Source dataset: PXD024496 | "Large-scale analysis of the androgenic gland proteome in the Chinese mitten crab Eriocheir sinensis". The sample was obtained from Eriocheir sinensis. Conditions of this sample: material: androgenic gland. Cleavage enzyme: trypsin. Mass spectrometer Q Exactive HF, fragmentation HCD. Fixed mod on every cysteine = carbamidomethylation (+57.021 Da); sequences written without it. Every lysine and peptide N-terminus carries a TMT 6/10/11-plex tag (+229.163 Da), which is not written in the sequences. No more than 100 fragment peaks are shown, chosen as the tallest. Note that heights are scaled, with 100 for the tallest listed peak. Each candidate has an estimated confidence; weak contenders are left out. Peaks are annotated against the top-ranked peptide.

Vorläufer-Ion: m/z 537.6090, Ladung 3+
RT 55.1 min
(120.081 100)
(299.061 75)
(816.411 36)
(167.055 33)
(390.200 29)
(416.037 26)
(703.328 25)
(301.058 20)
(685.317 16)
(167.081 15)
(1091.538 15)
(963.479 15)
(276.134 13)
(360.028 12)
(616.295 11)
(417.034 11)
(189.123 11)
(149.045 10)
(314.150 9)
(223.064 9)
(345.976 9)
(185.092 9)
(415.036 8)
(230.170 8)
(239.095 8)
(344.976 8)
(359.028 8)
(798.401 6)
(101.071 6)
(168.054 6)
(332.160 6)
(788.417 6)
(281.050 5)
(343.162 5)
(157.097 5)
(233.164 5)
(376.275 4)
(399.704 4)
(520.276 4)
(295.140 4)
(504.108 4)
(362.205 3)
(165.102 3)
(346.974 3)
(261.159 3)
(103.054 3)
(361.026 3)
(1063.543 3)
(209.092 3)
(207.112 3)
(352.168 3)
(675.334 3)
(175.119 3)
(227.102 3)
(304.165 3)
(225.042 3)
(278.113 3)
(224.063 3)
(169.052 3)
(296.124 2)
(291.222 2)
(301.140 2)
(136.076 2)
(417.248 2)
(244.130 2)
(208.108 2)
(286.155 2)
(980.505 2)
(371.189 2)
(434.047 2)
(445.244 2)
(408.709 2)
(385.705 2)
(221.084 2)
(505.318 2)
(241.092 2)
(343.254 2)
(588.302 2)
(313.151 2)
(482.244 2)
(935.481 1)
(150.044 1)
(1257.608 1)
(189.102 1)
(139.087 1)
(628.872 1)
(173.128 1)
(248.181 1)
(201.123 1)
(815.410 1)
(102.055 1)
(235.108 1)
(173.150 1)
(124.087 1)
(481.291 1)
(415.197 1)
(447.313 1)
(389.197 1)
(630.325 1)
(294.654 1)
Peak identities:
ion	m/z
immonium Q	101.071
immonium E	102.055
immonium F	120.081
y2	189.123
intact tag	230.170
QPS-H2O internal	295.140
QPS internal	313.151
PSF-H2O internal	314.150
PSF internal	332.160
a1	362.205
b1	390.200
PSFL internal	445.244
y5	520.276
a3	588.302
b3	616.295
y6-H2O	630.325
a4	675.334
b4-H2O	685.317
b4	703.328
a5	788.417
b5-H2O	798.401
b5	816.411
a6	935.481
b6	963.479
a7	1063.543
b7	1091.538
b9-H2O	1257.608
Possible peptides: {"CPESLFQPSFLG": 0.99}
Theoretical neutral mass: 1609.8013 Da; Share of listed intensity explained: 44%; Cleavages seen: 7 of 11; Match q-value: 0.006; Source protein: Skeletal muscle actin 1 (ActSK1, A0A0B5J9E4); Neutral mass: 1609.805 Da; Cleavage: one end was not made by the enzyme; Order not fixed by the main ion series: P2-E3, P8-F10, L11-G12